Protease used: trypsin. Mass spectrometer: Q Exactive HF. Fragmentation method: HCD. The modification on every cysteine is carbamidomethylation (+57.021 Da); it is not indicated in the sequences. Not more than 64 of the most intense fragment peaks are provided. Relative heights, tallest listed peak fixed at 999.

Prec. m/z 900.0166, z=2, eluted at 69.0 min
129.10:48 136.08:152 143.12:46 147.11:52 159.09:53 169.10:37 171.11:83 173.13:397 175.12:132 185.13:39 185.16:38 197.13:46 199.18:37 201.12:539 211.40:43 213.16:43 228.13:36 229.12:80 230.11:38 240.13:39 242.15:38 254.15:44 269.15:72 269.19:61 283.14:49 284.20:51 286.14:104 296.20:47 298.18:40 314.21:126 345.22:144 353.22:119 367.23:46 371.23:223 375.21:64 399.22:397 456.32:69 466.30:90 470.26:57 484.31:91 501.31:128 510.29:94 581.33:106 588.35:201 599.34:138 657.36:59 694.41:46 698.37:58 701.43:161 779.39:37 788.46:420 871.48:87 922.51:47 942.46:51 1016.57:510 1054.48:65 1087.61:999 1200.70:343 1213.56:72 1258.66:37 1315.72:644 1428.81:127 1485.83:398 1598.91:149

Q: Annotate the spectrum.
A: internal LG-CO 143.12, internal LG 171.11, a2 173.13, y1 175.12, internal IA 185.13, internal VL-CO 185.16, b2 201.12, internal VL 213.16, internal LD 229.12, internal LGL 284.20, internal GLD 286.14, b3-H2O 296.20, b3 314.21, y3 345.22, b4-H2O 353.22, b4 371.23, internal LGLD 399.22, a5 456.32, b5-H2O 466.30, b5 484.31, y5 501.31, b6-H2O 581.33, y6 588.35, b6 599.34, b7-H2O 694.41, y7 701.43, y8 788.46, y10 1016.57, y11 1087.61, y12 1200.70, y13 1315.72, y14 1428.81, y15 1485.83, y16 1598.91

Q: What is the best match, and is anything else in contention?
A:
1. TVLGLDIADLSLSGVGLR 99%